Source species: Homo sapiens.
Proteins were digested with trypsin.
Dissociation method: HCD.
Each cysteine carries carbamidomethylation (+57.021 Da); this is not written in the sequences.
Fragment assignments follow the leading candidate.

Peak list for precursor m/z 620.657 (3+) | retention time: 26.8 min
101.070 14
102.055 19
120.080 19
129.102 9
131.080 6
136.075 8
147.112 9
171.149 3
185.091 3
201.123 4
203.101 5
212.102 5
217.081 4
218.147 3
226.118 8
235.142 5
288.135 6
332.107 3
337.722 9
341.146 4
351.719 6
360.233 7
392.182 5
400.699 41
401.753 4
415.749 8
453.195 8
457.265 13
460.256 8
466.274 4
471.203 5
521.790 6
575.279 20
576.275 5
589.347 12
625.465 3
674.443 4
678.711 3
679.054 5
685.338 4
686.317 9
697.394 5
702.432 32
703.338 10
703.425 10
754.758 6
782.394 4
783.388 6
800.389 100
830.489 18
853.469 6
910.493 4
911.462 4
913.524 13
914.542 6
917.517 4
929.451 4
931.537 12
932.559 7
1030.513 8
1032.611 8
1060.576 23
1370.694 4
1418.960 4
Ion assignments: y1 +K 147.11; y2 +A 218.15; y4 +NQ 460.26; y5 +N[Deamidated] 575.28; y6 +Q 703.34; y7 +P 800.39; y7^2 400.70; b5 589.35; b6 +L 702.43; b6^2 351.72; b7 +Q 830.49; b7^2 415.75; b8 +T 931.54; b8^2 466.27; b9 +E 1060.58; y1-H2O 129.10; y2-NH3 201.12; y6-NH3 686.32; y7-NH3^2 392.18; b8-H2O 913.52; b8-H2O^2 457.27; b9-H2O^2 521.79; a2 235.14; internal PQ 226.12; internal PQN[Deamidated] 341.15; immonium Q 101.07; immonium E 102.06; immonium Y 136.08
Peptide candidates:
1. YVRGLLQTEPQN[Deamidated]NQAK [more likely than not]
2. YVRGLLQTEPQNN[Deamidated]QAK [less likely]
3. YVRGLLQTEPQNNQ[Deamidated]AK [less likely]
Source protein: Mitochondrial fission 1 protein (FIS1, Q9Y3D6)
Position in protein: 93-108
Neutral mass: 1858.949 Da